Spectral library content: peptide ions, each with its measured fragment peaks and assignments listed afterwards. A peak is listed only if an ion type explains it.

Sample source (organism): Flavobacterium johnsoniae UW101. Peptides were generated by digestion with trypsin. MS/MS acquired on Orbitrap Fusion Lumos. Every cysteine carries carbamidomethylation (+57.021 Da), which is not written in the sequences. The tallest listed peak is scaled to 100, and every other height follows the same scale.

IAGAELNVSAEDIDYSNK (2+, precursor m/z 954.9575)
157.13/21 [a2]
159.08/7 [internal-SA]
185.13/33 [b2]
186.12/12 [internal-NV-CO]
200.10/20 [internal-AGA]
201.09/24 [internal-AE]
214.12/12 [internal-NV]
215.14/8 [internal-EL-CO]
225.12/7 [internal-EL-H2O]
228.13/19 [internal-LN]
229.12/7 [internal-DI]
242.15/70 [b3]
243.13/11 [internal-EL]
244.13/9 [y2-NH3]
245.08/9 [internal-ED]
251.10/14 [internal-YS]
258.11/41 [internal-GAE]
261.15/32 [y2]
279.10/11 [internal-DY]
285.19/22 [a4]
288.12/10 [internal-SAE]
301.15/16 [internal-NVS]
313.19/16 [b4]
314.17/13 [internal-AEL]
316.11/11 [internal-AED]
327.20/10 [internal-LNV]
329.14/53 [internal-AGAE]
331.16/8 [y3-NH3]
339.16/16 [internal-ELN-H2O]
344.14/12 [internal-DID]
348.19/66 [y3]
357.17/10 [internal-ELN]
366.13/8 [internal-DYS]
371.19/24 [internal-GAEL]
403.14/33 [internal-SAED]
414.23/37 [a5]
424.22/12 [b5-H2O]
442.23/46 [b5]
456.24/7 [internal-ELNV]
473.19/9 [internal-EDID]
493.24/8 [y4-H2O]
494.22/7 [y4-NH3]
511.25/95 [y4]
527.32/9 [a6]
555.31/7 [b6]
608.26/6 [y5-H2O]
609.25/8 [y5-NH3]
626.27/72 [y5]
669.35/8 [b7]
739.36/44 [y6]
768.42/6 [b8]
854.38/35 [y7]
983.43/27 [y8]
1054.46/33 [y9]
1123.48/9 [y10-H2O]
1124.47/9 [y10-NH3]
1141.49/100 [y10]
1240.56/31 [y11]
1337.58/10 [y12-NH3]
1354.60/32 [y12]
1467.68/15 [y13]
Confidence: 99%

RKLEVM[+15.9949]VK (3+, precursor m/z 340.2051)
102.05/13 [immonium E]
112.09/16 [immonium R-NH3]
129.10/100 [y1-H2O]
130.09/55 [y1-NH3]
143.10/4 [b2++]
147.11/63 [y1]
190.64/37 [b3-H2O++]
191.13/9 [b3-NH3++]
199.65/15 [b3++]
228.17/6 [y2-H2O]
246.18/46 [y2]
255.16/8 [b4-H2O++]
264.17/9 [b4++]
268.17/24 [b2-NH3]
285.20/64 [b2]
304.70/6 [b5-H2O++]
313.70/29 [b5++]
318.87/14 [prec-CH4SO+++]
329.22/51 [y3-CH4SO]
358.14/16 [internal-EVM[+15.9949]-H2O]
370.29/20 [a3]
376.15/6 [internal-EVM[+15.9949]]
380.27/7 [b3-H2O]
393.21/26 [y3]
398.28/21 [b3]
428.28/27 [y4-CH4SO]
492.28/14 [y4]
499.33/22 [a4]
509.32/6 [b4-H2O]
527.33/63 [b4]
557.33/17 [y5-CH4SO]
598.40/14 [a5]
603.32/9 [y5-H2O]
621.33/7 [y5]
626.39/17 [b5]
709.43/26 [b6-CH4SO]
773.43/5 [b6]
Confidence: 99%

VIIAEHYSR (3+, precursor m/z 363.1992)
110.07/30 [immonium H]
112.09/3 [immonium R-NH3]
136.07/3 [immonium Y]
157.13/23 [internal-IA-CO]
158.09/3 [y1-NH3]
173.09/8 [internal-AE-CO]
175.12/22 [y1]
185.13/17 [internal-IA]
185.16/75 [a2]
199.18/25 [internal-II-CO]
201.09/6 [internal-AE]
213.16/10 [b2]
223.11/2 [internal-YS-CO]
227.17/8 [internal-II]
239.11/2 [internal-EH-CO]
244.14/1 [y2-H2O]
245.12/5 [y2-NH3]
249.10/15 [internal-EH-H2O]
251.10/3 [internal-YS]
262.15/24 [y2]
267.11/13 [internal-EH]
272.63/1 [y4-H2O++]
273.13/7 [internal-HY-CO]
281.64/56 [y4++]
301.13/13 [internal-HY]
314.17/1 [internal-IAE]
320.13/5 [internal-AEH-H2O]
337.15/20 [y5-H2O++]
338.14/20 [internal-AEH]
346.16/8 [y5++]
381.68/33 [y6++]
407.20/3 [y3-H2O]
408.19/5 [y3-NH3]
412.16/4 [internal-EHY-H2O]
425.21/67 [y3]
430.17/4 [internal-EHY]
438.22/9 [y7++]
451.23/2 [internal-IAEH]
501.21/7 [internal-AEHY]
544.26/2 [y4-H2O]
545.24/9 [y4-NH3]
562.27/79 [y4]
673.30/9 [y5-H2O]
691.31/47 [y5]
744.34/5 [y6-H2O]
745.33/6 [y6-NH3]
762.35/100 [y6]
875.43/9 [y7]
Confidence: 99%

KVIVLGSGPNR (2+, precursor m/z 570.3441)
112.09/1 [immonium R-NH3]
171.11/1 [internal-LG]
175.12/8 [y1]
185.16/5 [internal-VI-CO]
200.17/5 [a2]
210.16/7 [b2-H2O]
211.14/3 [b2-NH3]
213.16/9 [internal-VI]
228.17/12 [b2]
312.23/2 [internal-VIV]
313.26/4 [a3]
323.24/8 [b3-H2O]
324.23/4 [b3-NH3]
341.25/12 [b3]
386.21/3 [y3]
412.33/8 [a4]
426.21/2 [y4-NH3]
440.32/10 [b4]
443.24/7 [y4]
525.41/5 [a5]
530.27/9 [y5]
553.40/6 [b5]
561.84/3 [prec-NH3++]
587.29/64 [y6]
700.37/66 [y7]
782.41/2 [y8-NH3]
799.44/57 [y8]
895.50/3 [y9-NH3]
912.52/100 [y9]
1011.59/30 [y10]
Confidence: 99%

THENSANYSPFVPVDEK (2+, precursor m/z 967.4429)
169.13/10 [internal-VP-CO]
197.13/9 [internal-VP]
211.12/2 [a2]
217.13/4 [internal-PF-CO]
221.10/3 [b2-H2O]
239.11/47 [b2]
245.08/2 [internal-DE]
245.13/8 [internal-PF]
258.14/18 [y2-H2O]
267.11/4 [internal-HE]
276.15/17 [y2]
312.15/21 [internal-PVD]
332.16/5 [internal-SPF]
344.20/7 [internal-PFV]
350.14/4 [b3-H2O]
368.15/21 [b3]
373.17/2 [y3-H2O]
374.15/2 [y3-NH3]
391.18/32 [y3]
431.23/2 [internal-SPFV]
441.20/16 [internal-PVDE]
482.20/6 [b4]
490.25/7 [y4]
551.22/4 [b5-H2O]
569.23/5 [b5]
569.29/8 [y5-H2O]
587.30/100 [y5]
622.26/6 [b6-H2O]
640.26/7 [b6]
686.37/11 [y6]
754.31/10 [b7]
833.43/2 [y7]
889.38/2 [a8]
899.36/2 [b8-H2O]
900.34/5 [b8-NH3]
917.37/11 [b8]
930.49/12 [y8]
986.39/12 [b9-H2O]
1004.40/15 [b9]
1017.52/4 [y9]
1230.52/3 [b11-H2O]
1231.49/4 [b11-NH3]
1248.52/6 [b11]
1347.59/4 [b12]
Confidence: 99%

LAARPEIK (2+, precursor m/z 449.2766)
102.05/2 [immonium E]
129.10/38 [y1-H2O]
130.09/26 [y1-NH3]
147.11/38 [y1]
157.13/22 [a2]
185.13/11 [b2]
227.10/8 [internal-PE]
242.19/5 [y2-H2O]
260.20/25 [y2]
299.18/3 [internal-AAR]
412.26/14 [b4]
454.24/7 [internal-ARPE]
486.29/5 [y4]
610.36/26 [a6]
638.36/100 [b6]
642.39/4 [y5]
713.43/31 [y6]
723.44/10 [a7]
751.44/18 [b7]
766.45/7 [y7-H2O]
767.44/5 [y7-NH3]
784.46/44 [y7]
Confidence: 99%